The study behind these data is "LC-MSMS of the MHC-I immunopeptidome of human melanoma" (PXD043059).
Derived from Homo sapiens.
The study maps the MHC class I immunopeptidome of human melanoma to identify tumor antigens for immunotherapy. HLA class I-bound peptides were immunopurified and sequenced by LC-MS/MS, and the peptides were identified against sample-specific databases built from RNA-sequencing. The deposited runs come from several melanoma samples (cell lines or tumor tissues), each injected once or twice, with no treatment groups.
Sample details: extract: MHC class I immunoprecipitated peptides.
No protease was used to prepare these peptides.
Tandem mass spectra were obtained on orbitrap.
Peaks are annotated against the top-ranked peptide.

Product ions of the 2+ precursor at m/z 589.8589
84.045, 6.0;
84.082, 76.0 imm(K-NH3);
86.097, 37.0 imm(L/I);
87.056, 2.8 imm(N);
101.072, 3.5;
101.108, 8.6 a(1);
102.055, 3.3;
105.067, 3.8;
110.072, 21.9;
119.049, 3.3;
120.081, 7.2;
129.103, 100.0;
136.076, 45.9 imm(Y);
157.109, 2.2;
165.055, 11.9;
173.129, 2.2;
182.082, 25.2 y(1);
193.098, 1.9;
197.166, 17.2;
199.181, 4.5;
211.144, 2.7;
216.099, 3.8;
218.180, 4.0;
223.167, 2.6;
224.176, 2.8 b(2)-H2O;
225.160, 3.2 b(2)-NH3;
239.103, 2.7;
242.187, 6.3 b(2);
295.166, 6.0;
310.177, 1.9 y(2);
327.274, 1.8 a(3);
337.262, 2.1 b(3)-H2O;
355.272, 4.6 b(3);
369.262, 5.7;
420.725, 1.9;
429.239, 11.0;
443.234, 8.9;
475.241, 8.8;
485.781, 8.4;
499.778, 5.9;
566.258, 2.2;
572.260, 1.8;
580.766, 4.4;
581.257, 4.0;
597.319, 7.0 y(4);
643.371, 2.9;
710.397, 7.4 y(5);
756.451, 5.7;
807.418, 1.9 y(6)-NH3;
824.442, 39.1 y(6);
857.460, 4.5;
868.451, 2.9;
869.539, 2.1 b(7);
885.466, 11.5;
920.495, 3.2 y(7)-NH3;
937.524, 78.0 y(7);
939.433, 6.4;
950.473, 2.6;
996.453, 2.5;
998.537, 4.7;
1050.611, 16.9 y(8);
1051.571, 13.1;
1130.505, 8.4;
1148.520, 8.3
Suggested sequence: KIINLMRKY
Match probability: 99%
Other possibilities: nothing close
Elemental formula: C54H95N15O12S
Monoisotopic mass: 1177.7005 Da
Matched intensity: 52%
Cleavages seen: 7 of 8
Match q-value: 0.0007
Organism: Homo sapiens